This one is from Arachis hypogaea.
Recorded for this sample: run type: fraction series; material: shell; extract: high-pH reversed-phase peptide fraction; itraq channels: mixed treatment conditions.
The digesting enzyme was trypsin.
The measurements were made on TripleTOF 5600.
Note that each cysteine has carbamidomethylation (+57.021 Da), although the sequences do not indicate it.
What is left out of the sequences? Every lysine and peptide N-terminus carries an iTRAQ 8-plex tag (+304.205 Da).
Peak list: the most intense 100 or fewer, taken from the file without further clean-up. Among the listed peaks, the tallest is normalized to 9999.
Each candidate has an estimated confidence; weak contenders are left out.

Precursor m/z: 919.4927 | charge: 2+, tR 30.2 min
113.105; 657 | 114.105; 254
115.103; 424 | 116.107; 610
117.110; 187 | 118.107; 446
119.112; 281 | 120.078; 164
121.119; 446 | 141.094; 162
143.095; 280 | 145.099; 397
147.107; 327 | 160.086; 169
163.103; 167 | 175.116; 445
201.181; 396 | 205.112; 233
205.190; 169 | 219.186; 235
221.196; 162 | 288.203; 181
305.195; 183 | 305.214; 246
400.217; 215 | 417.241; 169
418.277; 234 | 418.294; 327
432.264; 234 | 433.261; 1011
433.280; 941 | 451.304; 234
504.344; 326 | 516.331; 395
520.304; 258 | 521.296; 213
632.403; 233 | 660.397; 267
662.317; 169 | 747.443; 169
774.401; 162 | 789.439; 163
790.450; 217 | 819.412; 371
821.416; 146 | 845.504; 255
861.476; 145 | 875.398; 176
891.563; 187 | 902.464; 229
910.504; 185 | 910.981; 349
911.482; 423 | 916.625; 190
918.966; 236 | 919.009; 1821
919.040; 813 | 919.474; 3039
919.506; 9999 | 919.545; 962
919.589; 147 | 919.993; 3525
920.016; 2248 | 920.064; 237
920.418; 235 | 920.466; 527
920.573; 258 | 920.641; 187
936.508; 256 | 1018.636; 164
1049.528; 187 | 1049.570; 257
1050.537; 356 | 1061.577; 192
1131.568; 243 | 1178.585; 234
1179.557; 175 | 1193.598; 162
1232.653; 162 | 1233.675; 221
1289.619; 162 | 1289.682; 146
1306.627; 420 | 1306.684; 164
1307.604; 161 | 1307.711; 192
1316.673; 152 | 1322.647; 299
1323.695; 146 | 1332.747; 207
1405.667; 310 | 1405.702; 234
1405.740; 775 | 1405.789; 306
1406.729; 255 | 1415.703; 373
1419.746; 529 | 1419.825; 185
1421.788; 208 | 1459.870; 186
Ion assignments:
- y1 +R, 175.116
- y3 +LE, 417.241
- y6 +EEV, 774.401
- y7 +Q, 902.464
- y8 +F, 1049.528
- y9 +E, 1178.585
- y10 +Q, 1306.627
- y11 +V, 1405.702
- b3 +QVQ, 660.397
- b4 +E, 789.439
- b5 +F, 936.508
- b7 +QE, 1193.598
- b8 +E, 1322.647
- y3-NH3, 400.217
- y10-NH3, 1289.619
- a2, 504.344
- a3, 632.403
- prec-NH3++, 910.981
- cleaved tag, 305.214
- reporter ion, 113.105
- reporter ion, 114.105
- reporter ion, 115.103
- reporter ion, 116.107
- reporter ion, 117.110
- reporter ion, 118.107
- reporter ion, 119.112
- reporter ion, 121.119
- prec-NH3++ 13C, 911.482
Ranking:
#1 QVQEFQEEVLER (0.99)
Molecular formula: C73[13C]7H128N21[15N]O27 | Calculated monoisotopic mass: 1836.9524 Da | Share of listed intensity explained: 18% | Bond coverage: 10 of 11 | Measured neutral mass: 1836.971 Da